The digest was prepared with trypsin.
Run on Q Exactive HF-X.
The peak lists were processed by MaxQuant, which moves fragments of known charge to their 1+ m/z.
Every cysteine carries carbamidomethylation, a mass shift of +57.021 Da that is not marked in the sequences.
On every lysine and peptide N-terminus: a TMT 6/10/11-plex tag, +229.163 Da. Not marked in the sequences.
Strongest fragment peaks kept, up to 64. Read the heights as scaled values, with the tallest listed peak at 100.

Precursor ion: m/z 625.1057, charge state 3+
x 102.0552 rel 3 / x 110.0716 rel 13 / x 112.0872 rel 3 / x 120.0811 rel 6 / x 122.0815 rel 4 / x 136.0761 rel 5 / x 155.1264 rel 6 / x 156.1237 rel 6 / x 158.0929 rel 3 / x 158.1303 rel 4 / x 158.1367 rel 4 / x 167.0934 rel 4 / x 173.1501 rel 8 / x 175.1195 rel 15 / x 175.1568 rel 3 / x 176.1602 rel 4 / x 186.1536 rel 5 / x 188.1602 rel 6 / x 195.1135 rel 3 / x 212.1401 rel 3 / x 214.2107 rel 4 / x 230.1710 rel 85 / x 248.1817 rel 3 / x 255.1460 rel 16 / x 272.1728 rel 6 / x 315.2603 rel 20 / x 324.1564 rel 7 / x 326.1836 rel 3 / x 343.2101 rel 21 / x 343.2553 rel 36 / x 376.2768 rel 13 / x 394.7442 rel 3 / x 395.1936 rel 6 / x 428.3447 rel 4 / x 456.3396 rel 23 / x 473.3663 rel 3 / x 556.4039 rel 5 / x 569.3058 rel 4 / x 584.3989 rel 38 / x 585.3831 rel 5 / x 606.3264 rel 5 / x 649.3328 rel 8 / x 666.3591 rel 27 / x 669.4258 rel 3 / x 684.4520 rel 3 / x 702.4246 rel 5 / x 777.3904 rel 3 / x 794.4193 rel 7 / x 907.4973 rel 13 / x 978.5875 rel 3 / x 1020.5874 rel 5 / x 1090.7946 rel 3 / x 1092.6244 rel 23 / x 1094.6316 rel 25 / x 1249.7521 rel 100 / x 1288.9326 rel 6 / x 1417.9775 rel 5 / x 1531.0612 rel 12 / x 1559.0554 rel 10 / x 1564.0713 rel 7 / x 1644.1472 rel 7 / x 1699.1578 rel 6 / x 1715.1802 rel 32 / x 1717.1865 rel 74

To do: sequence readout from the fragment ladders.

A precursor at m/z 625.1057 with charge 3+ means a neutral mass of 1872.295 Da.

y series (read from the C-terminus; start 19.018, water plus a proton):
y1 376.2768: +357.2590 = K(+229.16)
y3 1090.7946: +714.5178 = a gap consistent with K(+229.16) + K(+229.16)
y5 1288.9326: +198.1380 = a gap consistent with V + V
y6 1417.9775: +129.0449 = E
y7 1531.0612: +113.0837 = L/I
Spacing between the final y ion and MH+: 342.24 = L/I with the terminal +229.16

For the b series, read from the N-terminus and start from a proton (1.007):
b1 343.2553: +342.2480 = L/I with the terminal +229.16
b2 456.3396: +113.0843 = L/I
b3 585.3831: +129.0435 = E
b4 684.4520: +99.0689 = V

Across the two ladders, b 684.4520 to the complement of y 1090.7946: 99.06 = V

So far the sequence reads LLEVV[gap 714.5178]K, with masses in place of the unread parts. Mass does not tell L from I, so L stands for either.

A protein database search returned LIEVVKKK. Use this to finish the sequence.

714.5178 Da is K(tmt)K(tmt), whose residues add up to 714.516.
The peptide's calculated mass is 1872.295 Da.

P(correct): 99%
Fragment annotation: 376.2768 y1, 1090.7946 y3, 1288.9326 y5, 1417.9775 y6, 1531.0612 y7, 343.2553 b1, 456.3396 b2, 585.3831 b3, 684.4520 b4, 315.2603 a1, 428.3447 a2, 102.0552 imm. E, 230.1710 tag ion